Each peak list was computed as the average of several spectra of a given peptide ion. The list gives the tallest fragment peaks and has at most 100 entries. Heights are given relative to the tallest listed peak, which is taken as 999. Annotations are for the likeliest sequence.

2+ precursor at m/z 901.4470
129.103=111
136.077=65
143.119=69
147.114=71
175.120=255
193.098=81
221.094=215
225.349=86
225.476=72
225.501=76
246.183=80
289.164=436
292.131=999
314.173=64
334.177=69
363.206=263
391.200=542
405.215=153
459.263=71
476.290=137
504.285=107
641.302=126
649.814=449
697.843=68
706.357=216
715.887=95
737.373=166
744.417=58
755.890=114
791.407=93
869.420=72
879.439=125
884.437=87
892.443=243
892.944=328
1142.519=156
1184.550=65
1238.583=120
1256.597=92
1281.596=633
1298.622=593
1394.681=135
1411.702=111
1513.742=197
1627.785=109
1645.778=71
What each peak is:
m/z 175.120: y1
m/z 289.164: y2
m/z 737.373: y5
m/z 1298.622: y10
m/z 649.814: y10^2+
m/z 1411.702: y11
m/z 706.357: y11^2+
m/z 755.890: y12^2+
m/z 791.407: y13^2+
m/z 221.094: b2
m/z 292.131: b3
m/z 391.200: b4
m/z 504.285: b5
m/z 1513.742: b13
m/z 1627.785: b14
m/z 1184.550: y9-NH3
m/z 1281.596: y10-NH3
m/z 641.302: y10-NH3^2+
m/z 1394.681: y11-NH3
m/z 697.843: y11-NH3^2+
m/z 193.098: a2
m/z 363.206: a4
m/z 476.290: a5
m/z 892.443: parent-H2O^2+
m/z 892.944: parent-NH3^2+
m/z 334.177: int YAV
m/z 136.077: imm. Y
Best hit: GYAVLPYATEYRENR (prob. 99%)
Modified residues: none
Molecular formula: C81H120N22O25
Calculated mass: 1800.8795 Da
Bond coverage: 7 of 14
Protein match: Outer membrane usher protein FimD (fimD, P30130)
Protein's organism: Escherichia coli

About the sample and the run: The material is from Escherichia coli. Ion dissociation was performed by HCD.